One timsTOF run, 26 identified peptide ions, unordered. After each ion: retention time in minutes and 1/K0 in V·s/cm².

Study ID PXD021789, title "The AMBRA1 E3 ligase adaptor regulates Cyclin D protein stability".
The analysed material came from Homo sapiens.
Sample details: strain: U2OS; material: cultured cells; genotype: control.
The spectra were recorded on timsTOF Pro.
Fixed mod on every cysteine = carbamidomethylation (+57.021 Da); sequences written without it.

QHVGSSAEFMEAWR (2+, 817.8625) RT 18.8 min; 1/K0 = 1.054
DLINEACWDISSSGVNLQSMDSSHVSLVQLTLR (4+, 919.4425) RT 35.5 min; 1/K0 = 1.101
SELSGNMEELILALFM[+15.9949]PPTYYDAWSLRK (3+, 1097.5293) RT 45.2 min; 1/K0 = 1.091
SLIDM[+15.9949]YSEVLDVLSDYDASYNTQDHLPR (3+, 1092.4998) RT 38.4 min; 1/K0 = 1.212
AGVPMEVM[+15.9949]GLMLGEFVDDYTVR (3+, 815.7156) RT 38.2 min; 1/K0 = 1.066
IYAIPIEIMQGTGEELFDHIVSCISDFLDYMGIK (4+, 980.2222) RT 47.2 min; 1/K0 = 1.153
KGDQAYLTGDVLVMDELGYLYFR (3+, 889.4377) RT 37.3 min; 1/K0 = 1.014
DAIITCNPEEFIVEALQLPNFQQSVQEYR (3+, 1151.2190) RT 43.3 min; 1/K0 = 1.135
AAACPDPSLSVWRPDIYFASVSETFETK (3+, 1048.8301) RT 34.2 min; 1/K0 = 1.094
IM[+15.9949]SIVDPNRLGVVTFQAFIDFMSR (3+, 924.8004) RT 44.1 min; 1/K0 = 1.030
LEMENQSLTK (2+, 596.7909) RT 10.7 min; 1/K0 = 0.919
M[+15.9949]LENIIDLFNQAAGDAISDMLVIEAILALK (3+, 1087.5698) RT 47.3 min; 1/K0 = 1.257
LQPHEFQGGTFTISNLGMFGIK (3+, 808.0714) RT 30.6 min; 1/K0 = 0.967
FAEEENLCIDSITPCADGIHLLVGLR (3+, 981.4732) RT 33.0 min; 1/K0 = 1.075
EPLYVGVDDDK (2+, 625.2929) RT 14.2 min; 1/K0 = 0.949
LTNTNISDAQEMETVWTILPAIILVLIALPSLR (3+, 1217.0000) RT 47.5 min; 1/K0 = 1.194
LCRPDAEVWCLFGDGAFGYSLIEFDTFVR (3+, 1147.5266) RT 42.8 min; 1/K0 = 1.099
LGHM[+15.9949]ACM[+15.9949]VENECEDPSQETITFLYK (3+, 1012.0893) RT 21.9 min; 1/K0 = 1.034
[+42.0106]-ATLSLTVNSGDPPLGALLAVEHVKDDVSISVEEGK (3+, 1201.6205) RT 38.4 min; 1/K0 = 1.212
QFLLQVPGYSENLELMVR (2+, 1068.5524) RT 33.7 min; 1/K0 = 1.223
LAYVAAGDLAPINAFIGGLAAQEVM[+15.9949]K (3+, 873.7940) RT 38.5 min; 1/K0 = 1.156
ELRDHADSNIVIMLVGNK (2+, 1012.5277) RT 23.6 min; 1/K0 = 1.211
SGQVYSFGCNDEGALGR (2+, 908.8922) RT 17.4 min; 1/K0 = 1.111
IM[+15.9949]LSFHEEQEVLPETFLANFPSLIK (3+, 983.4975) RT 38.5 min; 1/K0 = 1.058
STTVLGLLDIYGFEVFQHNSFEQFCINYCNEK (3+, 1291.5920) RT 42.2 min; 1/K0 = 1.185
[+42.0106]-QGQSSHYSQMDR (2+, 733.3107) RT 11.3 min; 1/K0 = 1.006